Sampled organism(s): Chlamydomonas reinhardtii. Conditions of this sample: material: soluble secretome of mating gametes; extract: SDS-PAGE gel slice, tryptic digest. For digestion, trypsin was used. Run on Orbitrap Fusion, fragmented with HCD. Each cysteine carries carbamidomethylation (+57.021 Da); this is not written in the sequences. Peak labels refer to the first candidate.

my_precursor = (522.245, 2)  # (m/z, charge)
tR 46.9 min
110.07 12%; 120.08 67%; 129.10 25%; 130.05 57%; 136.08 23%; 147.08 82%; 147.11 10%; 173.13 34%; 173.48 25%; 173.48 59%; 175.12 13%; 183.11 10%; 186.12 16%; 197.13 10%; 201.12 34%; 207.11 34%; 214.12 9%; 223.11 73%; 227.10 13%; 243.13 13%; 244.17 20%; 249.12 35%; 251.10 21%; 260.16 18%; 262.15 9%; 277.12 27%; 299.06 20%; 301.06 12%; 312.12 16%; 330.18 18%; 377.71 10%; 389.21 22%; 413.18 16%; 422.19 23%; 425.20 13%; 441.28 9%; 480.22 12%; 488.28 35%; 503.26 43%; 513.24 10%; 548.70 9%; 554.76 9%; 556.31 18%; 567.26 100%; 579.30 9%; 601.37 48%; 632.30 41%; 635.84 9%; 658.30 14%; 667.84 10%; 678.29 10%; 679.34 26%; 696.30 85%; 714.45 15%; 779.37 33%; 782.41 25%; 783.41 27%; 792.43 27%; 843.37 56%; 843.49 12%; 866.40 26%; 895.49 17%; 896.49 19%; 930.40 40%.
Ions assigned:
175.12	y1+
262.15	y2+
480.22	y4+
567.26	y5+
696.30	y6+
843.37	y7+
422.19	y7++
930.40	y8+
201.12	b2+
503.26	y5-CH4SO+
632.30	y6-CH4SO+
678.29	y6-H2O+
779.37	y7-CH4SO+
413.18	y7-H2O++
866.40	y8-CH4SO+
183.11	b2-H2O+
330.18	b3-H2O+
173.13	a2+
513.24	parent-H2O++
120.08	immonium F
Interpretation: LSFESAM(ox)SR 0.99
Modifications: oxidation on M7
Molecular formula: C43H70N12O16S
Calculated monoisotopic mass: 1042.4753 Da
Intensity explained: 40%
Cleavages seen: 7 of 8
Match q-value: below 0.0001
Organism: Chlamydomonas reinhardtii
Stretches of unproven order: A6-M7